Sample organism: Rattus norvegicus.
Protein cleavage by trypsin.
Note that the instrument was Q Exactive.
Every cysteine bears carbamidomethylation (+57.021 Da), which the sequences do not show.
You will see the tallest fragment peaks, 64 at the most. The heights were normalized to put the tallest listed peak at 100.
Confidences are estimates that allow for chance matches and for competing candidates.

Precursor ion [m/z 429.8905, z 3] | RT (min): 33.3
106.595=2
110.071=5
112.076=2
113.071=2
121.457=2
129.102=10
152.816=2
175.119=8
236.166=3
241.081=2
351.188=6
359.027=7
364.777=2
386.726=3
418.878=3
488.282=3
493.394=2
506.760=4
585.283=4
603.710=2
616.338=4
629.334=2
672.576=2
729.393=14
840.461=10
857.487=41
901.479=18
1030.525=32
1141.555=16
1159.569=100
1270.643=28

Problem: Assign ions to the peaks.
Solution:
175.119 → y1
488.282 → y4
616.338 → y5
386.726 → y6(2+)
901.479 → y7
1030.525 → y8
1159.569 → y9
506.760 → y8-H2O(2+)
1141.555 → y9-H2O

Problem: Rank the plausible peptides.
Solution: KEEERQEALR - 0.90

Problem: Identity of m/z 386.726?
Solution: What appears at m/z 386.726 is y6(2+), namely the last 6 residues (RQEALR), charge 2+.

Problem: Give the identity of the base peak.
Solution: m/z: 1159.569 | Ion: y9 | Description: the last 9 residues (EEERQEALR), charge 1+

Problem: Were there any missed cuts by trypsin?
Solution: Yes; the enzyme missed 2, after K1 and R5.